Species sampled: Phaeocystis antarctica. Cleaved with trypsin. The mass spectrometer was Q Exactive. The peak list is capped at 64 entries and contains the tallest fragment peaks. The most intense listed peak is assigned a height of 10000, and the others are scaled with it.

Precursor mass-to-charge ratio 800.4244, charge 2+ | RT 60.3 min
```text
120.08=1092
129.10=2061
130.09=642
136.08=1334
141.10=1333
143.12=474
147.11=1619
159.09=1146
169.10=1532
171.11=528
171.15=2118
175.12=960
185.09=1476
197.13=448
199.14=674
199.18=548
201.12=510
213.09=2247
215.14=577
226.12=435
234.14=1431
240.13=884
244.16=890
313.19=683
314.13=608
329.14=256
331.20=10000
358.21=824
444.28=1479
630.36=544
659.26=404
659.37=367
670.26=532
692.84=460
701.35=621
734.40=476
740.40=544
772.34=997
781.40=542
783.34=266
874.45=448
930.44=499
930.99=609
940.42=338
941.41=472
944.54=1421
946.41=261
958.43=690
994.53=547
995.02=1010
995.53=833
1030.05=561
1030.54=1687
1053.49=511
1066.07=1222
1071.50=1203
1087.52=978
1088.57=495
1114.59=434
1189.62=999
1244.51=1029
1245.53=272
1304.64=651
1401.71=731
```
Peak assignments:
- y1 +K, 147.11
- y2 +S, 234.14
- y3 +P, 331.20
- y4 +I, 444.28
- y5 +W, 630.36
- y10, 1088.57
- y11 +T, 1189.62
- y12 +D, 1304.64
- y13 +P, 1401.71
- y13++, 701.35
- b2 +VV, 199.14
- y1-H2O, 129.10
- y1-NH3, 130.09
- y3-H2O, 313.19
- y13-NH3++, 692.84
- a2, 171.15
- int PS, 185.09
- int VP, 197.13
- int PD, 213.09
- int PDT, 314.13
- immonium W, 159.09
Proposed peptides:
1. VVPDTGSSNLWIPSK - secure, 99%
Mods: none | Chemical formula: C72H114N18O23 | Monoisotopic mass: 1598.8304 Da | Backbone bonds with an ion: 9 of 14 | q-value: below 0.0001 | Protein match: Peptidase A1 domain-containing protein (PANT1444_LOCUS971, A0A6T7MWQ6) | Location: 88-102 | Taxon: Phaeocystis antarctica | Observed mass: 1598.834 Da | Residues the ladder does not order: G6-L10